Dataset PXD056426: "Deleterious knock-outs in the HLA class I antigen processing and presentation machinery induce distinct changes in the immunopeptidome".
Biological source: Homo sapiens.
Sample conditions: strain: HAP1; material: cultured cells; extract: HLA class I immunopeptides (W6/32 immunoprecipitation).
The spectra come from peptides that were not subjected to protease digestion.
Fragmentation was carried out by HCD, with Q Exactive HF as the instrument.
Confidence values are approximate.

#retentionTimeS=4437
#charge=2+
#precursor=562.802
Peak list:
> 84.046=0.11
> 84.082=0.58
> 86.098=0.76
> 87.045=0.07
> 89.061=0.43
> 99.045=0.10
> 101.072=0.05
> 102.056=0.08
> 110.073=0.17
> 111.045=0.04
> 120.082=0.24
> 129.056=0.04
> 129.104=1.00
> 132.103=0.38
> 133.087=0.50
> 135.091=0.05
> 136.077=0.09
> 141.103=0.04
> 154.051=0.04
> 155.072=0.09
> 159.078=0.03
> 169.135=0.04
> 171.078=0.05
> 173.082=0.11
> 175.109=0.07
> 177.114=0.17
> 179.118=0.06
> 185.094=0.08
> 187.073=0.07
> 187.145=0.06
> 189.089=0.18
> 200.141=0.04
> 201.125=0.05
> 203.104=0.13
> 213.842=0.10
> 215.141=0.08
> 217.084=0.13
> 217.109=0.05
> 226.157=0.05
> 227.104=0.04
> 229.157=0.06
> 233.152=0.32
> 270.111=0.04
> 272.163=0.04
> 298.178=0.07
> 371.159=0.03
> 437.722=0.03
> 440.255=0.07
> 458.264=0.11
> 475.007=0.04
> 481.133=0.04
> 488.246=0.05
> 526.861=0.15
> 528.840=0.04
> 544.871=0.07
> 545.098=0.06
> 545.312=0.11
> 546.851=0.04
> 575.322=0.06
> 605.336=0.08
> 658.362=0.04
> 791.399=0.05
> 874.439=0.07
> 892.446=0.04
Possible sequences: {"SEKLFGETTL": "75%", "KTDIFGETTL": "20%"}
Marked peaks, assuming the first: [(84.05, "imm E-H2O"), (84.08, "imm K-NH3"), (86.10, "imm L/I"), (102.06, "imm E"), (120.08, "imm F"), (132.10, "y1"), (189.09, "a2"), (215.14, "y2-H2O"), (217.08, "b2"), (233.15, "y2"), (437.72, "b8-H2O++"), (440.26, "b4-H2O"), (458.26, "b4"), (488.25, "b9-H2O++"), (605.34, "b5"), (791.40, "b7"), (874.44, "b8-H2O"), (892.45, "b8")]